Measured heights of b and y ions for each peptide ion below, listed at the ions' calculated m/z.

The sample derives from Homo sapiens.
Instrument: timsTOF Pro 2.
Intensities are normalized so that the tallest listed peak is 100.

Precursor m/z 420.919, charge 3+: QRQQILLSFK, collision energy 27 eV
[207.116]=28 b3++
[271.146]=5 b4++
[285.167]=51 b2
[294.181]=100 y2
[381.213]=36 y3
[384.230]=29 b6++
[413.226]=38 b3
[494.297]=77 y4
[541.284]=30 b4
[607.381]=36 y5
[654.368]=25 b5
[720.465]=15 y6
[767.452]=21 b6
[967.568]=23 b8

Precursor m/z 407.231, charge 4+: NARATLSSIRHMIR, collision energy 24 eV
[288.203]=30 y2
[356.705]=46 y5++
[413.247]=68 y6++
[456.763]=59 y7++
[500.279]=100 y8++
[556.821]=53 y9++
[607.345]=40 y10++
[627.357]=21 b6
[712.404]=38 y5
[801.421]=39 b8
[825.488]=41 y6

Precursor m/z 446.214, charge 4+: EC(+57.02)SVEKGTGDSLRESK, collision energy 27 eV
[360.206]=97 y6++
[446.230]=98 y8++
[496.754]=100 y9++
[525.265]=54 y10++
[589.312]=62 y11++
[632.373]=37 y5
[653.833]=91 y12++
[834.432]=49 y7
[891.453]=38 y8
[1049.522]=34 y10

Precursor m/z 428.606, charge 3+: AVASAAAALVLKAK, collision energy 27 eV
[336.244]=77 y6++
[346.245]=35 y3
[459.329]=49 y4
[521.835]=72 y11++
[542.293]=32 b7
[558.397]=100 y5
[671.481]=69 y6
[742.519]=35 y7
[813.556]=48 y8
[884.593]=46 y9
[1042.662]=28 y11

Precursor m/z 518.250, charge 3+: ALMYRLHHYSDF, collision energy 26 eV
[511.771]=85 b8++
[531.209]=46 y4
[537.759]=58 y8++
[619.291]=35 y9++
[635.333]=50 b5
[636.819]=52 b10++
[668.267]=52 y5
[684.811]=100 y10++
[694.332]=79 b11++
[741.353]=70 y11++
[748.417]=31 b6
[885.476]=32 b7

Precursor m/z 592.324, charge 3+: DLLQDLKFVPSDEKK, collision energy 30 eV
[229.118]=25 b2
[342.202]=50 b3
[352.185]=56 y6++
[404.250]=42 y3
[487.271]=22 b8++
[606.309]=32 y5
[653.356]=37 y11++
[703.362]=90 y6
[717.385]=39 y12++
[773.927]=100 y13++
[802.430]=22 y7
[826.467]=19 b7
[949.499]=17 y8
[973.535]=19 b8
[1072.604]=38 b9
[1077.594]=19 y9